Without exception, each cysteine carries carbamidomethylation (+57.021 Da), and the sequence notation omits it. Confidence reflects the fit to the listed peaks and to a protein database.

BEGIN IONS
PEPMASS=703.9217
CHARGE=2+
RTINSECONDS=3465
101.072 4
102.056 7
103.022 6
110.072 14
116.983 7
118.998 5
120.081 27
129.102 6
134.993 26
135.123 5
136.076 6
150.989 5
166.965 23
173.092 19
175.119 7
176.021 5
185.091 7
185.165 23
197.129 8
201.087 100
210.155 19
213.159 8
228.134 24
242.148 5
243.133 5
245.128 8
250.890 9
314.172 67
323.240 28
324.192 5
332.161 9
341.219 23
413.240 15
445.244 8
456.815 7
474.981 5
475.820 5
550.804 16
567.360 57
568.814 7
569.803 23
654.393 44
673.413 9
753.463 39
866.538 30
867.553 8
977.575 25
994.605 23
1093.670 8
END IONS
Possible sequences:
* AELVQLVSPFLGK(+6.02) (very high, 99%)
Calculated mass: 1405.8276 Da | Matched intensity: 65% | Cleavages seen: 7 of 12 | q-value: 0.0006 | From protein: Paired amphipathic helix protein Sin3a (Sin3a, Q60520) | Residues: 499-511 | Neutral mass: 1405.829 Da | Order not shown by the fragments: A1-E2, L6-S8, P9-F10, G12-K13
Assigned peaks:
  201.087 b2
  314.172 b3
  567.360 y5
  866.538 y8
  323.240 y3
  120.081 imm F
  977.575 y9-NH3
  228.134 internal VQ
  341.219 internal LVQ
  994.605 y9
  185.165 internal LV-CO
  173.092 a2
  210.155 y2
  413.240 b4
  332.161 internal SPF
  245.128 internal PF
  1093.670 y10
  445.244 internal SPFL
  213.159 internal LV
  102.056 imm E
  185.091 internal SP
  135.123 y1-H2O
  243.133 internal EL
  242.148 internal QL
  101.072 imm Q

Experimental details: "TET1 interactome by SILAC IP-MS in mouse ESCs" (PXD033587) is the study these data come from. The origin of the sample is Mus musculus. Experimental condition: material: embryonic stem cells; silac mix: Tet1 FLAG IP (light) vs empty vector IP (heavy). enzyme=trypsin. Spectra were acquired by HCD fragmentation; the instrument was LTQ Orbitrap Velos.